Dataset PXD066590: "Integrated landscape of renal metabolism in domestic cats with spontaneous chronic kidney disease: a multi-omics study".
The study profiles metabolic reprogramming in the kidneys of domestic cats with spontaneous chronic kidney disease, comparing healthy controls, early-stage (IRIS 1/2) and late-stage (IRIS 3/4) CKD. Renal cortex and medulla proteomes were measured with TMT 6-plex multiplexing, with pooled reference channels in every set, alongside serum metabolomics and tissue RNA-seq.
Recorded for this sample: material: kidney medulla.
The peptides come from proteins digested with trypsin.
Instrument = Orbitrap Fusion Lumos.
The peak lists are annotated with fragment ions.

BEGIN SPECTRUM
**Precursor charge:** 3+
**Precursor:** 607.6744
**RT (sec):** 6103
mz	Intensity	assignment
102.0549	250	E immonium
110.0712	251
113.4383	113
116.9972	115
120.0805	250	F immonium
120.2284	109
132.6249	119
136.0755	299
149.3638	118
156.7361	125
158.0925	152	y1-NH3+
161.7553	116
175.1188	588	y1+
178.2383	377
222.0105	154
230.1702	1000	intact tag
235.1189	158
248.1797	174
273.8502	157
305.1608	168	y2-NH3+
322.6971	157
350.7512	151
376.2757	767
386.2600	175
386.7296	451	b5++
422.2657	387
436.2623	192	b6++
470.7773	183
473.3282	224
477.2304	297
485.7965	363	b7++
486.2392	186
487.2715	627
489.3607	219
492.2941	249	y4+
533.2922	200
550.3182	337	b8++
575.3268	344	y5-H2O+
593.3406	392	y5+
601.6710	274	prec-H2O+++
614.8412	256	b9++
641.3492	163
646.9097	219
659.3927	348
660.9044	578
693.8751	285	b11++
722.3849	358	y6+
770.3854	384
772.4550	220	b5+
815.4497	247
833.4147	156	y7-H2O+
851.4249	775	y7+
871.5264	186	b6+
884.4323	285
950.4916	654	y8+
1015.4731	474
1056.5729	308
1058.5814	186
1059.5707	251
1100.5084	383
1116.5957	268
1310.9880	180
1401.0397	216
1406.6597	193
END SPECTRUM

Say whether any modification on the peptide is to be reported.
Yes, specifically a TMT 6/10/11-plex tag on the N-terminus.

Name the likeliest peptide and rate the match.
[+229.1629]-RGELSVVEETGLFR
Est. probability: 99%

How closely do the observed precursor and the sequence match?
Compared with the calculated m/z (607.6738), the error amounts to +1.0 ppm.

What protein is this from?
Rho guanine nucleotide exchange factor 16 (ARHGEF16, A0ABI7YJK4), residues 629 to 642.

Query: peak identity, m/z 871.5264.
At m/z 871.5264: b6+, corresponding to the first 6 residues (RGELSV), charge 1+.